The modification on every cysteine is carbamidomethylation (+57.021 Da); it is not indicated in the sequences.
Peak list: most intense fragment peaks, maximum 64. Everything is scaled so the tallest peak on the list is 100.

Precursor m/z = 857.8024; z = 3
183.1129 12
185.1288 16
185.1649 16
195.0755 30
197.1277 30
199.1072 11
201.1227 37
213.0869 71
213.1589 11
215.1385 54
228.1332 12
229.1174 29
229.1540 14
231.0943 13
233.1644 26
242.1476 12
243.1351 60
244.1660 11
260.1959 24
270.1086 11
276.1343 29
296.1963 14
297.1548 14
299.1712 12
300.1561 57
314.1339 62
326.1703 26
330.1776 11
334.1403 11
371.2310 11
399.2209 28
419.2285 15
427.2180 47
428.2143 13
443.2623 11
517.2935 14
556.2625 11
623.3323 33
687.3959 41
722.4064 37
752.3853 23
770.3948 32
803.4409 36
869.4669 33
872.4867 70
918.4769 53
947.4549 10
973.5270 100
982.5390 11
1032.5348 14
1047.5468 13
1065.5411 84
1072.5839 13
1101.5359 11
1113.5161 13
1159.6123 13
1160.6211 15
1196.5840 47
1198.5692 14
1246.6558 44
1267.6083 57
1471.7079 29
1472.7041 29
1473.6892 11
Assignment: ETLPTDLPVVFISSVTGQGIQELK
Conf.: 0.90
Modifications: none
Monoisotopic mass: 2570.3843 Da
Mass error: +0.4 ppm
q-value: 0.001
Identified fragments:
183.1129 12 n/a
185.1288 16 n/a
185.1649 16 n/a
195.0755 30 n/a
197.1277 30 n/a
199.1072 11 n/a
201.1227 37 n/a
213.0869 71 b2-H2O
213.1589 11 n/a
215.1385 54 n/a
228.1332 12 n/a
229.1174 29 n/a
229.1540 14 n/a
231.0943 13 b2
233.1644 26 n/a
242.1476 12 n/a
243.1351 60 n/a
244.1660 11 n/a
260.1959 24 y2
270.1086 11 n/a
276.1343 29 n/a
296.1963 14 int. PVV
297.1548 14 n/a
299.1712 12 int. QGI
300.1561 57 n/a
314.1339 62 int. PTD
326.1703 26 b3-H2O
330.1776 11 n/a
334.1403 11 n/a
371.2310 11 y3-H2O
399.2209 28 y7-H2O(2+)
419.2285 15 n/a
427.2180 47 int. LPTD
428.2143 13 int. GIQE
443.2623 11 int. PVVF
517.2935 14 y4
556.2625 11 n/a
623.3323 33 int. PTDLPV
687.3959 41 y6
722.4064 37 n/a
752.3853 23 b7-H2O
770.3948 32 b7
803.4409 36 y15(2+)
869.4669 33 n/a
872.4867 70 y8
918.4769 53 n/a
947.4549 10 n/a
973.5270 100 y9
982.5390 11 n/a
1032.5348 14 n/a
1047.5468 13 b10-H2O
1065.5411 84 n/a
1072.5839 13 y10
1101.5359 11 n/a
1113.5161 13 n/a
1159.6123 13 y11
1160.6211 15 y11 13C
1196.5840 47 n/a
1198.5692 14 n/a
1246.6558 44 y12
1267.6083 57 n/a
1471.7079 29 n/a
1472.7041 29 n/a
1473.6892 11 n/a

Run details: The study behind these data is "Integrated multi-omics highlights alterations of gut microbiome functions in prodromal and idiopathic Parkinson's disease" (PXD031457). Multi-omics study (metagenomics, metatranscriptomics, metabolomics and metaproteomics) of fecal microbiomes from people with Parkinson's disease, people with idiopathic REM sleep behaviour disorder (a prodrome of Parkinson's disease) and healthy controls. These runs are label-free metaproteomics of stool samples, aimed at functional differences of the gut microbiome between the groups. The sample: organism: human gut metagenome; material: feces. Digestion protease: trypsin. Mass spectrometer: Q Exactive HF.